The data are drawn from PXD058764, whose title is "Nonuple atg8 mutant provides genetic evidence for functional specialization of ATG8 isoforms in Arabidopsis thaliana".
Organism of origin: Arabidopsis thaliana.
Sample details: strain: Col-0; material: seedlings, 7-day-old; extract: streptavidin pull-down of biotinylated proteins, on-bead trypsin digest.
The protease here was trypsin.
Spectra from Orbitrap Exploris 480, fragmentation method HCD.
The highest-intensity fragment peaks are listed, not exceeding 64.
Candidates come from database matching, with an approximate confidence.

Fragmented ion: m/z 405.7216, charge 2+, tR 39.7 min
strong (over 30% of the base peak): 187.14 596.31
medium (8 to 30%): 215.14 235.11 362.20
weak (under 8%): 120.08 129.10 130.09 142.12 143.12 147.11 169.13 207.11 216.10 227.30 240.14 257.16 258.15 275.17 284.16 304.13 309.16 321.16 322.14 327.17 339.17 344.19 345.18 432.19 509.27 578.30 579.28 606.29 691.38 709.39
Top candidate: TLSFSQK, probability 99%
PTMs: none | Theoretical neutral mass: 809.4283 Da | Intensity explained: 92% | Precursor neutral mass: 809.429 Da | Order taken from the database: none
Assignments:
147.11,y1
275.17,y2
362.20,y3
509.27,y4
596.31,y5
709.39,y6
215.14,b2
129.10,y1-H2O
130.09,y1-NH3
257.16,y2-H2O
258.15,y2-NH3
344.19,y3-H2O
345.18,y3-NH3
578.30,y5-H2O
579.28,y5-NH3
691.38,y6-H2O
284.16,b3-H2O
187.14,a2
207.11,internal SF-CO
216.10,internal SQ
235.11,internal SF
304.13,internal SFS-H2O
322.14,internal SFS
120.08,imm. F